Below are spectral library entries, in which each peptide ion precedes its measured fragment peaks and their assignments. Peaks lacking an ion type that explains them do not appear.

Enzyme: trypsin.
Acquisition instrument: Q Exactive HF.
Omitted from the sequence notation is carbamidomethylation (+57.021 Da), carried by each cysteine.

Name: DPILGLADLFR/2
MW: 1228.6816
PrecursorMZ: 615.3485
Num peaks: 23
120.081 18 imm. F
175.119 23 y1
183.149 12 int. PI-CO
185.092 24 a2
199.180 5 int. IL-CO
211.144 10 int. PI
213.087 37 b2
227.176 3 int. IL
298.176 5 a3
308.161 14 b3-H2O
324.226 3 int. PIL
326.171 52 b3
357.176 3 int. GLAD
435.271 26 y3
439.255 9 b4
496.275 3 b5
550.299 9 y4
621.335 15 y5
734.417 13 y6
774.406 3 y7-NH3
791.441 100 y7
904.524 85 y8
1017.606 11 y9
Confidence: 0.99